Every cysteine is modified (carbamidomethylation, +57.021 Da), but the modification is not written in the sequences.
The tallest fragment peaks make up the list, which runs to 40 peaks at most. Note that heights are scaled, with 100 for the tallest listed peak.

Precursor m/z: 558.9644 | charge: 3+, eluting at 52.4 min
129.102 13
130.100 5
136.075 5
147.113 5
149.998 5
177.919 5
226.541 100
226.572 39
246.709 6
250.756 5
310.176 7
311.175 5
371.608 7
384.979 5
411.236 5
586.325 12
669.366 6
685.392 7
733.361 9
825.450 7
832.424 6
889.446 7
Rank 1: VGDKVSVTGVM[+15.9949]YLYK (very high, 99%)
Theoretical neutral mass: 1673.8698 Da
Precursor error: +0.9 ppm
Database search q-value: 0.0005
Protein: Nucleotide-binding protein (SAMN02745226_00304, A0A1M7RXR4)
Species: Fervidobacterium gondwanense
Measured neutral mass: 1673.871 Da
Matched peaks: [(129.102, "a2"), (136.075, "imm. Y"), (147.113, "y1"), (310.176, "y2"), (586.325, "b6"), (669.366, "y5-CH4SO"), (685.392, "b7"), (733.361, "y5"), (825.450, "b9-H2O"), (832.424, "y6"), (889.446, "y7")]

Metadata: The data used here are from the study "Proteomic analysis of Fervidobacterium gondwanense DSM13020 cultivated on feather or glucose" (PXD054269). Taxonomy: Fervidobacterium gondwanense DSM 13020. Conditions of this sample: strain: DSM 13020; genome: CP126501. The proteins had been digested by trypsin. Recorded on Orbitrap Exploris 480.